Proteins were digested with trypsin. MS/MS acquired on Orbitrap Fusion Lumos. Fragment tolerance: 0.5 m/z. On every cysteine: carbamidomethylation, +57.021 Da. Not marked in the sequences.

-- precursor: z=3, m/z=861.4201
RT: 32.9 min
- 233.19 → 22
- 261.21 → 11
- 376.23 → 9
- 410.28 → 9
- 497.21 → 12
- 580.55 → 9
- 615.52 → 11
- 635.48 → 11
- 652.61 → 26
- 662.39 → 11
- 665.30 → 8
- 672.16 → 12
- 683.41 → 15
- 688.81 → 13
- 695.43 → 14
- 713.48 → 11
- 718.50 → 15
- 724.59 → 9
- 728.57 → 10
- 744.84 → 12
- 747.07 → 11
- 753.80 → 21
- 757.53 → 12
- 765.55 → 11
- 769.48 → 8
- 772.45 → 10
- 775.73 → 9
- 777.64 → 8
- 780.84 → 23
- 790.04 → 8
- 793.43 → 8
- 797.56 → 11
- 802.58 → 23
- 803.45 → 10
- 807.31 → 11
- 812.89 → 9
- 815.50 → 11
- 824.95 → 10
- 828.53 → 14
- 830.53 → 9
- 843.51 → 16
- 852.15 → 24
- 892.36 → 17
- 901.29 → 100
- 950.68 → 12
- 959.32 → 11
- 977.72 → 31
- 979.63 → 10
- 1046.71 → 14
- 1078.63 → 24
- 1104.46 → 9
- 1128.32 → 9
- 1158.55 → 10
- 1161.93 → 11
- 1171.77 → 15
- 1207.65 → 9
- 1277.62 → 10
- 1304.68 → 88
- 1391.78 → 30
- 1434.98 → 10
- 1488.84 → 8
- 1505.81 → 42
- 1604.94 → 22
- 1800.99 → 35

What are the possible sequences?
  FLDSYGVPVVNSPETGDICADKAK - 0.99

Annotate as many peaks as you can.
977.72 [y9] | 1078.63 [y10] | 1207.65 [y11] | 1304.68 [y12] | 1391.78 [y13] | 1505.81 [y14] | 753.80 [y14++] | 1604.94 [y15] | 1800.99 [y17] | 901.29 [y17++] | 950.68 [y18++] | 1104.46 [y21++] | 1161.93 [y22++] | 261.21 [b2] | 376.23 [b3] | 683.41 [b6] | 843.51 [y16-H2O++] | 233.19 [a2]

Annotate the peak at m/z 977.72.
The ion observed at m/z 977.72 is y9. It represents the last 9 residues (GDICADKAK), charge 1+.

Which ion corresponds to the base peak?
For m/z 901.29, the assignment is y17++: the last 17 residues (PVVNSPETGDICADKAK), charge 2+.

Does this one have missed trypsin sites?
Yes, 1: after K22.

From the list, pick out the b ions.
b2, b3 and b6.